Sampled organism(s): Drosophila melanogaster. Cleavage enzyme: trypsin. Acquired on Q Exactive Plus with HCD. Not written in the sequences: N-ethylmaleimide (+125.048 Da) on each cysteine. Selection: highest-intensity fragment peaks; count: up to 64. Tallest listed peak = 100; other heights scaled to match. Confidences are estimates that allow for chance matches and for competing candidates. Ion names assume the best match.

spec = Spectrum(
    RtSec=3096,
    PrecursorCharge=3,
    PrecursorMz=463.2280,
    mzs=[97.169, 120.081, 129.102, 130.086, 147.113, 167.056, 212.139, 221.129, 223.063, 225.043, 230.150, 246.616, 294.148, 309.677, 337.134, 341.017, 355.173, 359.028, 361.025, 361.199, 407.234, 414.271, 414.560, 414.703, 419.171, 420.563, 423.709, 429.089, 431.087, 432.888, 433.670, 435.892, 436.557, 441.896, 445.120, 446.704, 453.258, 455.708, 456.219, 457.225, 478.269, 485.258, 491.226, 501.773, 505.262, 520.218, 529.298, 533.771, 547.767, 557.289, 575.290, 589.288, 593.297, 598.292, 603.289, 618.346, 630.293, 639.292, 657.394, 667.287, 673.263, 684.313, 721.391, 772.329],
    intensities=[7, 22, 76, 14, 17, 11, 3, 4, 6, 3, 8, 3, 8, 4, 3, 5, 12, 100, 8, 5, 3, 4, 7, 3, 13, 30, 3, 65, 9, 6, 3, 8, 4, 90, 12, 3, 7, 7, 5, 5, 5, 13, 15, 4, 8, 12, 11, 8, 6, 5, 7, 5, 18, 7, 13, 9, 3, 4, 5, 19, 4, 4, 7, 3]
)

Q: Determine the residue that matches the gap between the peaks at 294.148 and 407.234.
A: The observed gap, 113.086, agrees with the residue mass of leucine or isoleucine (L/I), 113.084.

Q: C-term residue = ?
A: K (lysine).

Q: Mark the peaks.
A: y1 at 147.113, y2 at 294.148, y3 at 407.234, y4 at 478.269, y5 at 593.297, y6 at 721.391, y6^2+ at 361.199, y8^2+ at 485.258, b3 at 419.171, b4 at 520.218, b5 at 667.287, b7^2+ at 455.708, b8^2+ at 491.226, b9^2+ at 547.767, y1-H2O at 129.102, y1-NH3 at 130.086, y2-CH4SO at 230.150, y4-CH4SO at 414.271, y5-CH4SO at 529.298, y5-H2O at 575.290, y6-CH4SO at 657.394, y8-CH4SO^2+ at 453.258, b3-CH4SO at 355.173, b4-CH4SO at 456.219, b5-CH4SO at 603.289, b7-H2O^2+ at 446.704, a5 at 639.292, precursor-CH4SO^3+ at 441.896, precursor-H2O^3+ at 457.225, immonium F at 120.081

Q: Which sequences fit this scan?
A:
1) RM(+15.99)DTFKDAIM(+15.99)K: secure, 99%
Likely interfering peptide: THTM(+15.99)EGVIGDSVK, 3+, precursor 463.89. Ions: y5 at 505.262, y6 at 618.346, b6 at 673.263, b7 at 772.329